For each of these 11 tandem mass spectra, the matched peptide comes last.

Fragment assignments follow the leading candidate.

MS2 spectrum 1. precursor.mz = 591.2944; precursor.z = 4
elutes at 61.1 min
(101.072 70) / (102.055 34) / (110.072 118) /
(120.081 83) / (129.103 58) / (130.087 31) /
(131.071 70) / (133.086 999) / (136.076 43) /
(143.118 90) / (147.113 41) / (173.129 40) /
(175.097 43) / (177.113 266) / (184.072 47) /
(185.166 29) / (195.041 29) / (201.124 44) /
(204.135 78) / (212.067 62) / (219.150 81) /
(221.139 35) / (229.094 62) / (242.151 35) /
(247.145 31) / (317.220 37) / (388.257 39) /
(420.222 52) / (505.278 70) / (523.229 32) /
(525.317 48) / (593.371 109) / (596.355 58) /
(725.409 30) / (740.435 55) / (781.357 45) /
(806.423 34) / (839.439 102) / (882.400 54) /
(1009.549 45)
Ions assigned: 147.113 (y1), 204.135 (y2), 317.220 (y3), 388.257 (y4), 525.317 (y5), 596.355 (y6), 839.439 (y8), 420.222 (y8^2+), 1009.549 (y10), 505.278 (y10^2+), 229.094 (b2), 129.103 (y1-H2O), 130.087 (y1-NH3), 212.067 (b2-NH3), 242.151 (internal-ALG), 101.072 (imm Q), 102.055 (imm E), 110.072 (imm H), 120.081 (imm F)
Proposed peptide: NNEFNHENLQLGINEAHALGK
How sure: probable, 90%
Other possibilities: n/a
Mods: none
Molecular formula: C101H156N32O34
Calculated monoisotopic mass: 2361.1462 Da
Error: +1.0 ppm
Cleavages seen: 9 of 20
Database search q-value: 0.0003
Precursor neutral mass: 2361.148 Da

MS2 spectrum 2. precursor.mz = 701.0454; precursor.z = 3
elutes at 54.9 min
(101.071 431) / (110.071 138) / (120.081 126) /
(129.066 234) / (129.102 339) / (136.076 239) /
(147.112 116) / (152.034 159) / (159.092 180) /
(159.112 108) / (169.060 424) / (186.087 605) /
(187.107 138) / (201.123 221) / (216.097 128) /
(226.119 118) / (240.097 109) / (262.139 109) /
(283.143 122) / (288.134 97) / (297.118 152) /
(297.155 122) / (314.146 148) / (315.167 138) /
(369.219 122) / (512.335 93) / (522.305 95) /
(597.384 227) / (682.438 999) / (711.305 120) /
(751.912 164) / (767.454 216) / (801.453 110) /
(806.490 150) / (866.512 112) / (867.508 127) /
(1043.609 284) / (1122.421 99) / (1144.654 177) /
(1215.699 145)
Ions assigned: 147.112 (y1), 1043.609 (y9), 522.305 (y9^2+), 1144.654 (y10), 1215.699 (y11), 751.912 (y13^2+), 801.453 (y14^2+), 186.087 (b2), 314.146 (b3), 129.102 (y1-H2O), 169.060 (b2-NH3), 297.118 (b3-NH3), 297.155 (internal-QSV-H2O), 315.167 (internal-QSV), 101.071 (imm Q), 159.092 (imm W)
Proposed peptide: GQQSVVTWATPKLSEDKVK
How sure: probable, 90%
Other possibilities: n/a
Mods: none
Molecular formula: C93H153N25O30
Calculated monoisotopic mass: 2100.1215 Da
Error: -3.4 ppm
Cleavages seen: 8 of 18
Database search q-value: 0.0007
Precursor neutral mass: 2100.114 Da

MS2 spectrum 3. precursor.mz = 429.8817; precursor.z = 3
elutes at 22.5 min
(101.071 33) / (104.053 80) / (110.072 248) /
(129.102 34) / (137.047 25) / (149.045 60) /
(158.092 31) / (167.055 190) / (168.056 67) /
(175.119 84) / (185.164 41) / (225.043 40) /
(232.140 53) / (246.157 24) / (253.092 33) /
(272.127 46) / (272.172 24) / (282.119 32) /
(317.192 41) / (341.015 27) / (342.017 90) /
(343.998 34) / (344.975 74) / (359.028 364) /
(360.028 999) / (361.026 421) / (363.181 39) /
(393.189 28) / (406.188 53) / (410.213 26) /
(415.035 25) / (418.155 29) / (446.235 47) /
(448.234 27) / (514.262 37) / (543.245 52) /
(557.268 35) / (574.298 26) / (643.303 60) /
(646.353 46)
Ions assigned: 175.119 (y1), 246.157 (y2), 317.192 (y3), 446.235 (y4), 574.298 (y5), 514.262 (b4), 643.303 (b5), 557.268 (b10^2+), 158.092 (y1-NH3), 101.071 (imm Q)
Proposed peptide: ERLDEAQEAAR
How sure: probable, 90%
Other possibilities: n/a
Mods: none
Molecular formula: C51H86N18O21
Calculated monoisotopic mass: 1286.6215 Da
Error: +1.4 ppm
Cleavages seen: 7 of 10
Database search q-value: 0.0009
Precursor neutral mass: 1286.623 Da

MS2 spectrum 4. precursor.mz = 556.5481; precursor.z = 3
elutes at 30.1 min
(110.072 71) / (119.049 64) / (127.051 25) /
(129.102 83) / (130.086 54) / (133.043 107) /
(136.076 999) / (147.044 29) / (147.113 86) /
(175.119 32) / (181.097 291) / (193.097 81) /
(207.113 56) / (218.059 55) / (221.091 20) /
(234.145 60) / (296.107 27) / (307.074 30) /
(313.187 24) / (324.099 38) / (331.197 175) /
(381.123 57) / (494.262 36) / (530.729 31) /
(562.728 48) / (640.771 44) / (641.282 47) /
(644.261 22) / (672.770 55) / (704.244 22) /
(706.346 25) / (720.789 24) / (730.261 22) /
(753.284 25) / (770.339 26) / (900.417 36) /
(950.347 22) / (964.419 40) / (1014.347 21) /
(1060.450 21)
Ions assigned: 147.113 (y1), 234.145 (y2), 331.197 (y3), 494.262 (y4), 770.339 (y6), 964.419 (y8), 562.728 (y9^2+), 644.261 (y10^2+), 672.770 (y11^2+), 324.099 (b2), 381.123 (b3), 129.102 (y1-H2O), 130.086 (y1-NH3), 313.187 (y3-H2O), 900.417 (y8-CH4SO), 1060.450 (y9-CH4SO), 530.729 (y9-CH4SO^2+), 640.771 (y11-CH4SO^2+), 296.107 (a2), 193.097 (internal-GY-CO), 218.059 (internal-C(cam)G), 221.091 (internal-GY), 110.072 (imm H), 133.043 (imm C(cam)), 136.076 (imm Y)
Proposed peptide: YC(cam)GYC(cam)GHEM(ox)YPSK
How sure: confident, 99%
Other possibilities: n/a
Mods: carbamidomethylation on C2, carbamidomethylation on C5 and oxidation on M9
Molecular formula: C71H98N18O23S3
Calculated monoisotopic mass: 1666.6214 Da
Error: +0.6 ppm
Cleavages seen: 9 of 12
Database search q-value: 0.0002
Precursor neutral mass: 1666.622 Da

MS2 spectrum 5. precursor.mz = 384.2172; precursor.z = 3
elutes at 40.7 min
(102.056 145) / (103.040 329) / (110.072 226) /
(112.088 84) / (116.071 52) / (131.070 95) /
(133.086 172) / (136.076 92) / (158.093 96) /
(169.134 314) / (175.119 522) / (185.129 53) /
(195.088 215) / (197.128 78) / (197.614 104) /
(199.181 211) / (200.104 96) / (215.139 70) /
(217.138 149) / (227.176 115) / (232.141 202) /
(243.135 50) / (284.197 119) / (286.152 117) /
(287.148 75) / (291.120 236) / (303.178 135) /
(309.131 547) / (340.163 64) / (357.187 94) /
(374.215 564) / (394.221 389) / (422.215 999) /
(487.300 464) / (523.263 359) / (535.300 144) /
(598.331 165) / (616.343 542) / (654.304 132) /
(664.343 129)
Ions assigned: 175.119 (y1), 303.178 (y2), 374.215 (y3), 487.300 (y4), 616.343 (y5), 195.088 (b2), 309.131 (b3), 422.215 (b4), 535.300 (b5), 664.343 (b6), 158.093 (y1-NH3), 286.152 (y2-NH3), 357.187 (y3-NH3), 598.331 (y5-H2O), 291.120 (b3-H2O), 394.221 (a4), 185.129 (internal-IA), 199.181 (internal-IL-CO), 200.104 (internal-AQ), 215.139 (internal-LE-CO), 227.176 (internal-IL), 243.135 (internal-LE), 102.056 (imm E), 110.072 (imm H), 112.088 (imm R-NH3)
Proposed peptide: HGNILEIAQR
How sure: confident, 99%
Other possibilities: n/a
Mods: none
Molecular formula: C49H83N17O15
Calculated monoisotopic mass: 1149.6255 Da
Error: +3.7 ppm
Cleavages seen: 8 of 9
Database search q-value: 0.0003
Precursor neutral mass: 1149.630 Da

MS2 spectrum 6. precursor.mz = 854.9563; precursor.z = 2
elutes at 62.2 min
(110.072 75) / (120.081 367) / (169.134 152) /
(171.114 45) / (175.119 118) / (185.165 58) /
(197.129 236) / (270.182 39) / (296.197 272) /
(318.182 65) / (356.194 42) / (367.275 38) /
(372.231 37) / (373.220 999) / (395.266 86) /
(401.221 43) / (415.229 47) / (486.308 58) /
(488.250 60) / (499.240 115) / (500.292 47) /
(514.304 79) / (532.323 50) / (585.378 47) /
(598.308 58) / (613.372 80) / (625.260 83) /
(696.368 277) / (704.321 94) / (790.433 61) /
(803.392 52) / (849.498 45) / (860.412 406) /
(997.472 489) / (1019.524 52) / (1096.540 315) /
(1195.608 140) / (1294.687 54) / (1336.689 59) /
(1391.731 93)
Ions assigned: 175.119 (y1), 373.220 (y3), 488.250 (y4), 704.321 (y6), 803.392 (y7), 860.412 (y8), 997.472 (y9), 499.240 (y9^2+), 1096.540 (y10), 1195.608 (y11), 598.308 (y11^2+), 1294.687 (y12), 1391.731 (y13), 696.368 (y13^2+), 171.114 (b2), 318.182 (b3), 514.304 (b5), 613.372 (b6), 849.498 (b8), 1336.689 (b13), 356.194 (y3-NH3), 486.308 (a5), 585.378 (a6), 169.134 (internal-PV-CO), 197.129 (internal-PV), 296.197 (internal-PVV), 395.266 (internal-PVVV), 401.221 (internal-GFPV), 532.323 (internal-PVVVH), 110.072 (imm H), 120.081 (imm F)
Proposed peptide: LGFPVVVHGVSEDPTR
How sure: confident, 99%
Other possibilities: n/a
Mods: none
Molecular formula: C77H121N21O23
Calculated monoisotopic mass: 1707.8944 Da
Error: +2.1 ppm
Cleavages seen: 12 of 15
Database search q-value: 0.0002
Precursor neutral mass: 1707.898 Da

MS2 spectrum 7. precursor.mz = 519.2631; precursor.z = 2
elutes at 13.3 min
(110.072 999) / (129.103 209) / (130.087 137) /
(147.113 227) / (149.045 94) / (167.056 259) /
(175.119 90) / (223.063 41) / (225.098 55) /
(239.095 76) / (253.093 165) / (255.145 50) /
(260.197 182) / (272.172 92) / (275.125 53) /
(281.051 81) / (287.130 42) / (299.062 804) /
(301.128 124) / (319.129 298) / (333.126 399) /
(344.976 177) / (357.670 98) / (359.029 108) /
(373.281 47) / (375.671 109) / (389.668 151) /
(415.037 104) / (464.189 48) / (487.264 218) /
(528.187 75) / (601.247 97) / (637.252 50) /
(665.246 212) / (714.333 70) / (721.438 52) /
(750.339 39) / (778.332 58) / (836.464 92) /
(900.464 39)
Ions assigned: 147.113 (y1), 260.197 (y2), 373.281 (y3), 900.464 (y7), 253.093 (b2), 528.187 (b4), 665.246 (b5), 333.126 (b5^2+), 778.332 (b6), 389.668 (b6^2+), 129.103 (y1-H2O), 130.087 (y1-NH3), 721.438 (y6-CH4SO), 836.464 (y7-CH4SO), 464.189 (b4-CH4SO), 601.247 (b5-CH4SO), 714.333 (b6-CH4SO), 225.098 (a2), 637.252 (a5), 750.339 (a6), 487.264 (p-CH4SO^2+), 110.072 (imm H)
Proposed peptide: HDM(ox)QHLLK
How sure: confident, 99%
Other possibilities: n/a
Mods: oxidation on M3
Molecular formula: C44H72N14O13S
Calculated monoisotopic mass: 1036.5124 Da
Error: -0.7 ppm
Cleavages seen: 6 of 7
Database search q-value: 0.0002
Precursor neutral mass: 1036.512 Da

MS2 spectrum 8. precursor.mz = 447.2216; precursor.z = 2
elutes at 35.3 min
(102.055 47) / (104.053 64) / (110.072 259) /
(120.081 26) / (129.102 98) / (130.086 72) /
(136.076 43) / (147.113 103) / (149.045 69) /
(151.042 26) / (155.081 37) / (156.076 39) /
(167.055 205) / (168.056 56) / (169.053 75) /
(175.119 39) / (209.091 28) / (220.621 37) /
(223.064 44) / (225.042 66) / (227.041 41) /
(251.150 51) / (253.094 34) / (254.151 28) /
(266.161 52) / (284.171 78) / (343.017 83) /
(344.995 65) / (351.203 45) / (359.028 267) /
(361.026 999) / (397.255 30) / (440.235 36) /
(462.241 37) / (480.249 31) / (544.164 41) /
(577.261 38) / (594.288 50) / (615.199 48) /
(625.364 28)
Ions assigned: 147.113 (y1), 351.203 (y3), 480.249 (y4), 594.288 (y5), 129.102 (y1-H2O), 130.086 (y1-NH3), 462.241 (y4-H2O), 577.261 (y5-NH3), 102.055 (a1), 120.081 (imm F)
Proposed peptide: EGLNEGFK
How sure: probable, 90%
Other possibilities: n/a
Mods: none
Molecular formula: C39H60N10O14
Calculated monoisotopic mass: 892.4290 Da
Error: -0.4 ppm
Cleavages seen: 4 of 7
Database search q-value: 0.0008
Precursor neutral mass: 892.429 Da

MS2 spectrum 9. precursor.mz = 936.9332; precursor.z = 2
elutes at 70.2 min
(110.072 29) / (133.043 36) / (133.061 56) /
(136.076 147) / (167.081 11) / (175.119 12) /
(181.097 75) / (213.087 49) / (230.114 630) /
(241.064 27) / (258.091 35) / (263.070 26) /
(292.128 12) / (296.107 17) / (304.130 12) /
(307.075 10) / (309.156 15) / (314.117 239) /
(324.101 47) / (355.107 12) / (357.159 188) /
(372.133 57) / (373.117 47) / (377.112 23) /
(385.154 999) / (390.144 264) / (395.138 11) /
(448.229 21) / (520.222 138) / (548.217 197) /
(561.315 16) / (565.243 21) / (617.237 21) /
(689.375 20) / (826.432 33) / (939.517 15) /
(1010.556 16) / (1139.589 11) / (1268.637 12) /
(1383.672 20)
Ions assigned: 175.119 (y1), 448.229 (y3), 561.315 (y4), 689.375 (y5), 826.432 (y6), 939.517 (y7), 1010.556 (y8), 1139.589 (y9), 1268.637 (y10), 1383.672 (y11), 263.070 (b2), 377.112 (b3), 110.072 (imm H)
Proposed peptide: M(ox)DNIDEEALHQIWSR
How sure: probable, 90%
Other possibilities: n/a
Mods: oxidation on M1
Molecular formula: C79H121N23O28S
Calculated monoisotopic mass: 1871.8472 Da
Error: +2.5 ppm
Cleavages seen: 12 of 14
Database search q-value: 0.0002
Precursor neutral mass: 1871.852 Da

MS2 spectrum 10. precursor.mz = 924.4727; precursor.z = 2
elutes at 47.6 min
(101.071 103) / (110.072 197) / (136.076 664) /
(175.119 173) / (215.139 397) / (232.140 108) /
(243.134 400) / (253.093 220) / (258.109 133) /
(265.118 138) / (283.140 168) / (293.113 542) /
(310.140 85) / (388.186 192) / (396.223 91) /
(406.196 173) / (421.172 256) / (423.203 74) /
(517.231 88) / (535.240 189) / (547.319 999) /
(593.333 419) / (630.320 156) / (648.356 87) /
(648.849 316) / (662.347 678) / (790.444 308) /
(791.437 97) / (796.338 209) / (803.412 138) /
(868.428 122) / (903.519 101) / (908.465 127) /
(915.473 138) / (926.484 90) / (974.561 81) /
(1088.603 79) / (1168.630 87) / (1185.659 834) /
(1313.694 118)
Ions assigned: 175.119 (y1), 630.320 (y6), 868.428 (y8), 253.093 (b2), 423.203 (b4), 388.186 (y3-NH3), 110.072 (imm H)
Proposed peptide: HDLGLTETLHTPAGTER
How sure: probable, 90%
Other possibilities: n/a
Mods: none
Molecular formula: C78H126N24O28
Calculated monoisotopic mass: 1846.9173 Da
Error: +7.3 ppm
Cleavages seen: 5 of 16
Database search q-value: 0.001
Precursor neutral mass: 1846.931 Da

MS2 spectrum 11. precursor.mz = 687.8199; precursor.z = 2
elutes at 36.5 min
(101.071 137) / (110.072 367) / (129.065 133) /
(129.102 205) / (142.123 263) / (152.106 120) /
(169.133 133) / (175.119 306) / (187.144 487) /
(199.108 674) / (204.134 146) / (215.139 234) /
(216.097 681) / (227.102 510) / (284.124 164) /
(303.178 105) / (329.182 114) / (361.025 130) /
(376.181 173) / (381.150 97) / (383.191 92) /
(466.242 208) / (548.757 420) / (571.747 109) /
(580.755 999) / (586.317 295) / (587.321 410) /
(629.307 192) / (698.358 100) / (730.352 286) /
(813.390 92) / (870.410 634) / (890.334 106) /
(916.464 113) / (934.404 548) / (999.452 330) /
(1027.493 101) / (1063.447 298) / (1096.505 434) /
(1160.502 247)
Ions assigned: 175.119 (y1), 303.178 (y2), 466.242 (y3), 629.307 (y4), 730.352 (y5), 934.404 (y7), 1063.447 (y8), 1160.502 (y9), 580.755 (y9^2+), 215.139 (b2), 813.390 (y6-CH4SO), 870.410 (y7-CH4SO), 999.452 (y8-CH4SO), 1096.505 (y9-CH4SO), 548.757 (y9-CH4SO^2+), 571.747 (y9-H2O^2+), 187.144 (a2), 284.124 (internal-PEG), 101.071 (imm Q)
Proposed peptide: LTPEGM(ox)TYYQR
How sure: confident, 99%
Other possibilities: n/a
Mods: oxidation on M6
Molecular formula: C60H91N15O20S
Calculated monoisotopic mass: 1373.6286 Da
Error: -2.4 ppm
Cleavages seen: 8 of 10
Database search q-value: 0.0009
Precursor neutral mass: 1373.625 Da

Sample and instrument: The protein sample was treated with trypsin for digestion. Instrument used: Q Exactive HF. Fragmentation used: HCD.